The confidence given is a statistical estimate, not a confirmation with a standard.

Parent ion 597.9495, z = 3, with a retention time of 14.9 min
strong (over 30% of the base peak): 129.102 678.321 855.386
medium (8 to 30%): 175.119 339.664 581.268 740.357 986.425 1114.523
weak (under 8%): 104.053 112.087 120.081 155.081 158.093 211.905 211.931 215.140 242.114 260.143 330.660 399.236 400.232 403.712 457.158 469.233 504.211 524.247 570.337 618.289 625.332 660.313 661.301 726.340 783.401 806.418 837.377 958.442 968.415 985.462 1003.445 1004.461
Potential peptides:
1. ELRPEDDMKPGSFDR - confident
Modifications: none | Molecular formula: C75H118N22O27S | From protein: Galanin peptides (GAL, P22466) | Location: 65-79 | Organism: Homo sapiens | Precursor neutral mass: 1790.827 Da | Residues whose order the peaks leave open: E1-R3, P4-E5, S12-D14
Peak identities: 678.321 (y6), 855.386 (b7), 339.664 (y6^2), 986.425 (b8), 175.119 (y1), 581.268 (y5), 1114.523 (b9), 740.357 (b6), 104.053 (immonium M), 837.377 (b7-H2O), 399.236 (b3), 524.247 (y4), 661.301 (y6-NH3), 457.158 (int(PEDD)), 403.712 (y7^2), 260.143 (int(MK)), 504.211 (int(PGSFD)), 660.313 (y6-H2O), 968.415 (b8-H2O), 469.233 (y8^2), 806.418 (y7), 625.332 (b5), 330.660 (y6-H2O^2), 155.081 (int(PG)), 242.114 (int(PGS)), 112.087 (immonium R-NH3), 120.081 (immonium F), 158.093 (y1-NH3), 215.140 (a2)

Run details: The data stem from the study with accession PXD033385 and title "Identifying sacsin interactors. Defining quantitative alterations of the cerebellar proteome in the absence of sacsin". Organisms in this study: Homo sapiens and Mus musculus. The sample: strain: SH-SY5Y; material: SH-SY5Y cells differentiated into neurons; genotype: SACS knockout; treatment: anti-sacsin immunoprecipitation; extract: sacsin immunoprecipitation eluate; method: Q Exactive HF. Proteins were proteolysed with trypsin. Precursor fragmentation: HCD.